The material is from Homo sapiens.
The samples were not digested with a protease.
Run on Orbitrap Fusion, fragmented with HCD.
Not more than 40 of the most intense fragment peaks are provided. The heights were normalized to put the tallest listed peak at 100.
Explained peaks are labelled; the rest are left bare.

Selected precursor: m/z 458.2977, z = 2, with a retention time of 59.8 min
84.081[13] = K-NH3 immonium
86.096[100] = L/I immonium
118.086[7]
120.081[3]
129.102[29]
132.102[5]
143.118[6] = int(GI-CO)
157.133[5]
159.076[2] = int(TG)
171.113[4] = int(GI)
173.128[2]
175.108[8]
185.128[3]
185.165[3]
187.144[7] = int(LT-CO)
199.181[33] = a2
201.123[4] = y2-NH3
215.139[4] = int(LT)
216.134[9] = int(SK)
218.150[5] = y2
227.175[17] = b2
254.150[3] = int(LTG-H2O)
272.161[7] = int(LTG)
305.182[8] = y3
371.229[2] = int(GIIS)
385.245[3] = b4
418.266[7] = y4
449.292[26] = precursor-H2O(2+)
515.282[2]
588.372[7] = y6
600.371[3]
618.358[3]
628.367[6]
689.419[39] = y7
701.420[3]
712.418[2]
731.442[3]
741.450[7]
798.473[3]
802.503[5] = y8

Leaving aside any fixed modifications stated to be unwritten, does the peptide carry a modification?
No, none to report.

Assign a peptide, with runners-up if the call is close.
LLTGIISKA (0.99)

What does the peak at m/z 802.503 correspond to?
At m/z 802.503: y8, corresponding to the last 8 residues (LTGIISKA), charge 1+.

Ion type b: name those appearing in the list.
b2 and b4.

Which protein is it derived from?
Nuclear pore complex protein Nup205 (NUP205, Q92621), residues 1675 to 1683.